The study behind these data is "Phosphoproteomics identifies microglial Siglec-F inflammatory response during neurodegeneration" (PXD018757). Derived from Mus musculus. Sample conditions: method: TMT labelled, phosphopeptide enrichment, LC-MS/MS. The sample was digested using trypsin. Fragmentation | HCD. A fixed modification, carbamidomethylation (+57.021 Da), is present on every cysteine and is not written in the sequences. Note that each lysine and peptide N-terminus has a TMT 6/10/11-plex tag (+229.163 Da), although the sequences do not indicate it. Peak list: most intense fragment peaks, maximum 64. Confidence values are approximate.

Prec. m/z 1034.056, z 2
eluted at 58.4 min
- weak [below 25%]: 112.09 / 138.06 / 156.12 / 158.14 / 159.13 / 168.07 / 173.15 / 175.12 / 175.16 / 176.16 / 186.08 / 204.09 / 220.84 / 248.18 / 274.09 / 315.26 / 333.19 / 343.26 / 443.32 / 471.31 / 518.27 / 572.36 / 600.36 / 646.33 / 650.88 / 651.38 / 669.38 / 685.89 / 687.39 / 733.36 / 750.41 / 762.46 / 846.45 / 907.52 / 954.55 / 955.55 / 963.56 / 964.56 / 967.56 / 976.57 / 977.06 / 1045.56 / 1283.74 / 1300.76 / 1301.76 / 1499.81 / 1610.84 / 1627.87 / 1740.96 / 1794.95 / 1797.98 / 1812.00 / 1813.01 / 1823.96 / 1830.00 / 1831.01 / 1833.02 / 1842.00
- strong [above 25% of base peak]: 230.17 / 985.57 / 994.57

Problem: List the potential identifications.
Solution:
- LQES[Phospho]PKLSQANGTR: 99%

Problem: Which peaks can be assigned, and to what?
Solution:
| m/z | ion |
|---|---|
| 112.09 | immonium R-17 |
| 175.12 | y1 |
| 230.17 | intact tag |
| 315.26 | a1 |
| 333.19 | y3 |
| 343.26 | b1 |
| 443.32 | a2 |
| 471.31 | b2 |
| 518.27 | y5 |
| 572.36 | a3 |
| 600.36 | b3 |
| 646.33 | y6 |
| 650.88 | y10^2 |
| 669.38 | b4-98 |
| 733.36 | y7 |
| 846.45 | y8 |
| 1283.74 | y10-17 |
| 1300.76 | y10 |

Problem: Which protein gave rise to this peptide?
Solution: Lethal(2) giant larvae protein homolog 1 (Llgl1, Q80Y17), residues 961 to 974; the same sequence is also encoded elsewhere (other genes: 1).

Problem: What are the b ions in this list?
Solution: b1, b2 and b3.

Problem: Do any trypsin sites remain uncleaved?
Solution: 1 in total, after K6.